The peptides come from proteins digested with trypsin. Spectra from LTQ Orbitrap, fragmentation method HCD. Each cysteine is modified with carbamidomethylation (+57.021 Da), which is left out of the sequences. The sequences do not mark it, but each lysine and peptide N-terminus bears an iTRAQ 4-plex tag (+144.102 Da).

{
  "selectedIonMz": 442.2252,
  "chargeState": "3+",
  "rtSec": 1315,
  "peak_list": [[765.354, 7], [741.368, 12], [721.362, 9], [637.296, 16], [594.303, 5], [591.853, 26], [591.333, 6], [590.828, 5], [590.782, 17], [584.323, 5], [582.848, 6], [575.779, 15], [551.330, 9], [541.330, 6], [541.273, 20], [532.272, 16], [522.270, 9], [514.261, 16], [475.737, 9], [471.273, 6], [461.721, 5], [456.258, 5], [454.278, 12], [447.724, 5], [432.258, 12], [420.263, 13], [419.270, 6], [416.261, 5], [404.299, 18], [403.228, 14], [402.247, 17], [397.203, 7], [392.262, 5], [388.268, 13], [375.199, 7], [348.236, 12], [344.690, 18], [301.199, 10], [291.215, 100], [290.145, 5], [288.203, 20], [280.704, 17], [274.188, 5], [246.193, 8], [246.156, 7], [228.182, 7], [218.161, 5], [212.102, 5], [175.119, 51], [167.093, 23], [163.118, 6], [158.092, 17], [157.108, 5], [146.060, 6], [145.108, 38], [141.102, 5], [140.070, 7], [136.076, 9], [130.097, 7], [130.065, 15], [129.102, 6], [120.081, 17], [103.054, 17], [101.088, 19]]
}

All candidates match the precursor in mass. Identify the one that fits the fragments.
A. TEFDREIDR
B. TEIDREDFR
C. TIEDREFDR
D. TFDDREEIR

A, i.e. TEFDREIDR.

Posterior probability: 99%
Ions assigned: 120.081 Imm-F; 145.108 tag ion; 157.108 y1-H2O; 158.092 y1-NH3; 175.119 y1; 218.161 a1; 246.156 b1; 290.145 y2; 344.690 y5^2+; 375.199 b2; 397.203 b5^2+; 403.228 y3; 461.721 b6^2+; 475.737 y7^2+; 514.261 y4-H2O; 522.270 b3; 532.272 y4; 575.779 b8^2+; 637.296 b4